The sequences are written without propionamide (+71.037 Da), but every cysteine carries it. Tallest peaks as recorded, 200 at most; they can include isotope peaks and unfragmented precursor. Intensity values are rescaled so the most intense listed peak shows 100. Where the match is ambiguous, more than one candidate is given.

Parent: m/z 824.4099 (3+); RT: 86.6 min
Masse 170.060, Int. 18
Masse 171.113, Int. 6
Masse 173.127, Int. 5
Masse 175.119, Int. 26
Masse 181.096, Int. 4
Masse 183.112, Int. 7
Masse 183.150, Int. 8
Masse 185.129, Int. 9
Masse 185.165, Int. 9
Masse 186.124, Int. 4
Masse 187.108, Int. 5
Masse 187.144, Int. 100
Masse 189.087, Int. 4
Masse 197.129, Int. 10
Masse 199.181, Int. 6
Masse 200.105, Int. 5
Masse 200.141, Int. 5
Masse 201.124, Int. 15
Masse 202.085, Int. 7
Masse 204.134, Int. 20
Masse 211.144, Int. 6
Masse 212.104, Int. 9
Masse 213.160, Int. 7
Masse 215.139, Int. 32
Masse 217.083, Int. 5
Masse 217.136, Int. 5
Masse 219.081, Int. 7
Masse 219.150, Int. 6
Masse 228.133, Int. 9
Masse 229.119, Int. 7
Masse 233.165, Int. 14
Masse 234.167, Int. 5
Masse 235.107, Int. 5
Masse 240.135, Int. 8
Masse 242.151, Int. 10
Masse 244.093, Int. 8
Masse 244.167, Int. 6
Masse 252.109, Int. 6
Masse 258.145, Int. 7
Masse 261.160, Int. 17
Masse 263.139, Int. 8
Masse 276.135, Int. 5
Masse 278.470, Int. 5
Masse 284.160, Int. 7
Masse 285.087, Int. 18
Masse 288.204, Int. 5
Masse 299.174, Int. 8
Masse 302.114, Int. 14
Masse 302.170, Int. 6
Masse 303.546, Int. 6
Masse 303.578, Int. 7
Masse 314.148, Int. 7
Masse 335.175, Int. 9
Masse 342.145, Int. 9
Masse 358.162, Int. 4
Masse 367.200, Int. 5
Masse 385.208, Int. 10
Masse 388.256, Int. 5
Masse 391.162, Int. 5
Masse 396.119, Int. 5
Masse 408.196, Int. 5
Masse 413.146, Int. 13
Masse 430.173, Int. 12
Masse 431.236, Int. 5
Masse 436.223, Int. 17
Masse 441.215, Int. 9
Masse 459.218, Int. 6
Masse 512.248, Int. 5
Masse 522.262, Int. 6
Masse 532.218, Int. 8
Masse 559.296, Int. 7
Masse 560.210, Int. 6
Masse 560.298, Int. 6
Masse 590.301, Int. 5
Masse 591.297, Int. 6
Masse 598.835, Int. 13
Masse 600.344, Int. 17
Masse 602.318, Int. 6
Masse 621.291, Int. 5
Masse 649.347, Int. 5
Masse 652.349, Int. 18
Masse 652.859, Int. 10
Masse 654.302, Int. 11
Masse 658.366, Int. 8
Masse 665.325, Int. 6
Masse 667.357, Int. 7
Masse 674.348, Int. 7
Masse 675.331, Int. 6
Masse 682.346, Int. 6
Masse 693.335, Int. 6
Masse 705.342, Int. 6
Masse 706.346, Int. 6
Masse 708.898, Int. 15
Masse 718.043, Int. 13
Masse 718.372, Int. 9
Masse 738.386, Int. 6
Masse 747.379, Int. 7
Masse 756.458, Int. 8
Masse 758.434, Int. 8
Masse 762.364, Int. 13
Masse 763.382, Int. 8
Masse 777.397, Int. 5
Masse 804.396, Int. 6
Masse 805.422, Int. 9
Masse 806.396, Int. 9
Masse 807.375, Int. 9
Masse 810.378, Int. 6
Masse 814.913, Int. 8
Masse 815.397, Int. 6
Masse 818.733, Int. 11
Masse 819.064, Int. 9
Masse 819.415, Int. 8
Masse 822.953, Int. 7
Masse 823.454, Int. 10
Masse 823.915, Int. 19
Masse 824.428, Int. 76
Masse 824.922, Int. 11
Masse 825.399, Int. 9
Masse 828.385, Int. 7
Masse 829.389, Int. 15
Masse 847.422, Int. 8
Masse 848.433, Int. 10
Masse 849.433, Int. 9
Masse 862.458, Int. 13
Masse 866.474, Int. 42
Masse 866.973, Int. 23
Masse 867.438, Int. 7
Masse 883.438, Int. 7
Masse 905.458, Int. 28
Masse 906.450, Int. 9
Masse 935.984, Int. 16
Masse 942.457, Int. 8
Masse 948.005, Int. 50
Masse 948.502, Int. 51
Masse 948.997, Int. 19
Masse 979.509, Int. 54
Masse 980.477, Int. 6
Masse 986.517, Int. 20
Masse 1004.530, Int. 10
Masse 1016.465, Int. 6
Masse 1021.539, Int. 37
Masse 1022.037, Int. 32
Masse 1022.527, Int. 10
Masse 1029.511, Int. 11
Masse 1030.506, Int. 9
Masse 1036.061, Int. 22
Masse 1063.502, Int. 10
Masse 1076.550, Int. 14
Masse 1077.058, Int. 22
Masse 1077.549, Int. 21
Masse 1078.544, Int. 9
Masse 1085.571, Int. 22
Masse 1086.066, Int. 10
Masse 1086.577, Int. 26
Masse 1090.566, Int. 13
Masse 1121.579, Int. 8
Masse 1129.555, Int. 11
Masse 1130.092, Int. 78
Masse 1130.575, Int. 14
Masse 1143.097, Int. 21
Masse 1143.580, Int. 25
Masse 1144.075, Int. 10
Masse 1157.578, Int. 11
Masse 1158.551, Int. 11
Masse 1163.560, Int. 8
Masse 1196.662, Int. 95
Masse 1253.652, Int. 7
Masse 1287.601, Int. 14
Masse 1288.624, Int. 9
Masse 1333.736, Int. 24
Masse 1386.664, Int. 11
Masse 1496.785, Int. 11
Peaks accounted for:
y2-H2O+: 186.124
y2-NH3+: 187.108
y2+: 204.134
b2+: 302.114
y3+: 335.175
int DQF: 391.162
b3-NH3+: 413.146
b3+: 430.173
y4+: 436.223
b4-NH3+: 560.210
y12++: 652.349
y13++: 708.898
y14++: 758.434
precursor-NH3+++: 818.733
precursor-NH3+++ iso1: 819.064
y16++: 866.474
y16++ iso1: 866.973
y17++: 948.005
y17++ iso1: 948.502
y17++ iso2: 948.997
y18++: 1021.539
y18++ iso1: 1022.037
y19-H2O++: 1076.550
y19-NH3++: 1077.058
y19++: 1085.571
y19++ iso1: 1086.066
y19++ iso2: 1086.577
Call: WDQFYSEVLGRPTTLLETMGK (99%)
Modified residues: none | Elemental formula: C112H171N27O34S | Precursor error: -5.0 ppm | Bonds covered: 10 of 20 | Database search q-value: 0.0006 | Protein: UDP-glucuronosyltransferase (LOC100138004, E1BBB3) | Residues: 234-254 | Organism: Bos taurus | Precursor neutral mass: 2470.208 Da | Order not shown by the fragments: W1-D2, S6-E7, G10-E17, G20-K21

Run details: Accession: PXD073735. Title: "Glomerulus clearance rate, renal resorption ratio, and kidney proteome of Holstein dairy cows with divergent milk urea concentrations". The sample analysed here came from Bos taurus. Recorded for this sample: strain: German Holstein; material: kidney cortex and medulla; medium: total mixed ration, 15% crude protein. Digest: trypsin. Which instrument? Q Exactive HF.